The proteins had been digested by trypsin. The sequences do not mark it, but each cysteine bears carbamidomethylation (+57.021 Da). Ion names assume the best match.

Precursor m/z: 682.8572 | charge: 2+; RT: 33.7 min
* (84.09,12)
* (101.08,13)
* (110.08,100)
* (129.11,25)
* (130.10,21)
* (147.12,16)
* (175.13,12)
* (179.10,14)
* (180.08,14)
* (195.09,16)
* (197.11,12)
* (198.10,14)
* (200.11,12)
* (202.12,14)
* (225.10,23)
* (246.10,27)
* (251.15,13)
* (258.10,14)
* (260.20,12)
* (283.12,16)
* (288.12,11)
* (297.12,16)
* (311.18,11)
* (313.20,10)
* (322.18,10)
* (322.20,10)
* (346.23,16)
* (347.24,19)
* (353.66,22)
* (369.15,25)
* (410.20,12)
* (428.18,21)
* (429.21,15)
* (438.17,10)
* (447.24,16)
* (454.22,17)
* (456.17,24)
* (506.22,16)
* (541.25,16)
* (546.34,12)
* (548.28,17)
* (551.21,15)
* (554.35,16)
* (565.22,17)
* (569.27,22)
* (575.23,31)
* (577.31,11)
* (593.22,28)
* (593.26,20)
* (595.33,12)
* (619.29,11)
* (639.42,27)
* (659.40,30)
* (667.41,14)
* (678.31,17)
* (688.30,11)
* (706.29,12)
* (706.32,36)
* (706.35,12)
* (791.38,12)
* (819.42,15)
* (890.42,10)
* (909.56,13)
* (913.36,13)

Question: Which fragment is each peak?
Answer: 225.10 is b2; 260.20 is y2; 353.66 is b6++; 410.20 is b7++; 456.17 is b4; 593.22 is b5; 659.40 is y6; 688.30 is b6-H2O; 706.32 is b6; 890.42 is b8; 909.56 is y8

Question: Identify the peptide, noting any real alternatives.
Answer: HSCAHLLAQSLK (prob. 99%)

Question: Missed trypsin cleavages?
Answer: Zero missed sites.